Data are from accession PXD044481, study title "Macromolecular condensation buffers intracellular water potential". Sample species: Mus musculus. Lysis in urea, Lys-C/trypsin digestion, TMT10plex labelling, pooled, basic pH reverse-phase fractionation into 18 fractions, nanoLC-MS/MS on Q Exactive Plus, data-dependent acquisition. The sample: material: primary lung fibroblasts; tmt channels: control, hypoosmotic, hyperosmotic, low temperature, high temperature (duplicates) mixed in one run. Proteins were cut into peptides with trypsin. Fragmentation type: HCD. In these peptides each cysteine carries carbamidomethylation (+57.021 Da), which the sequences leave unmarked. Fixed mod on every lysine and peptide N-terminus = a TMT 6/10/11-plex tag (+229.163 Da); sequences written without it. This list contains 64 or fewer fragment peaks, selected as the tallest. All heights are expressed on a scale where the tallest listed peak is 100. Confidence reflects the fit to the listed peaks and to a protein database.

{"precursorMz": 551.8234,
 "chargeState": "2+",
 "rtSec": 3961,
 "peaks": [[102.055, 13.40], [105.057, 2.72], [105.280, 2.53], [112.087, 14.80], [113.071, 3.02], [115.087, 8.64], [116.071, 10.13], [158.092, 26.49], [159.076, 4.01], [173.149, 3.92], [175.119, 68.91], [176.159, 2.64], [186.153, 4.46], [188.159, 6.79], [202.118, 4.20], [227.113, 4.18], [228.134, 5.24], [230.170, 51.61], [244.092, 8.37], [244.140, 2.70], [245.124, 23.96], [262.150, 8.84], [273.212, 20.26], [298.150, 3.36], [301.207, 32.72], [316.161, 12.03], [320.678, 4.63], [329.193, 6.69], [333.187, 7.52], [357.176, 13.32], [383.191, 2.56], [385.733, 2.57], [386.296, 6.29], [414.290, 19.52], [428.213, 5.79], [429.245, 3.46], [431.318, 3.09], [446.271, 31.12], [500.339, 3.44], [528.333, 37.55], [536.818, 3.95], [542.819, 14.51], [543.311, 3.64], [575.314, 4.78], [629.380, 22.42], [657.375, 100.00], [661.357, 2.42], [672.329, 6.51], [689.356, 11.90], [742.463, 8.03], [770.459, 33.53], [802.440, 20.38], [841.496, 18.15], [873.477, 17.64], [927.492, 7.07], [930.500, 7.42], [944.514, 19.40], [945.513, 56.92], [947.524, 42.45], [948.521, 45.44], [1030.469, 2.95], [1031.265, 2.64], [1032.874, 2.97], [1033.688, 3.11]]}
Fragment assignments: 102.055 = imm(E); 112.087 = imm(R-NH3); 158.092 = y(1)-NH3; 159.076 = int. AS; 175.119 = y(1); 228.134 = int. LN; 230.170 = whole tag; 244.092 = int. NE; 244.140 = y(2)-H2O; 245.124 = y(2)-NH3; 262.150 = y(2); 273.212 = a(1); 301.207 = b(1); 316.161 = y(3)-NH3; 333.187 = y(3); 357.176 = int. LNE; 386.296 = a(2); 414.290 = b(2); 428.213 = int. NELA; 429.245 = y(4)-NH3; 446.271 = y(4); 500.339 = a(3); 528.333 = b(3); 542.819 = prec-H2O^2; 543.311 = prec-NH3^2; 575.314 = y(5); 629.380 = a(4); 657.375 = b(4); 672.329 = y(6)-NH3; 689.356 = y(6); 742.463 = a(5); 770.459 = b(5); 802.440 = y(7); 841.496 = b(6)
Plausible peptides: {"ALNELASR": "confident, 99%"}
Theoretical neutral mass: 1101.6345 Da; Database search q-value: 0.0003; Source protein: Laminin subunit alpha-5 (Lama5, Q61001); Position in protein: 2290-2297; Protein's organism: Mus musculus; Precursor neutral mass: 1101.632 Da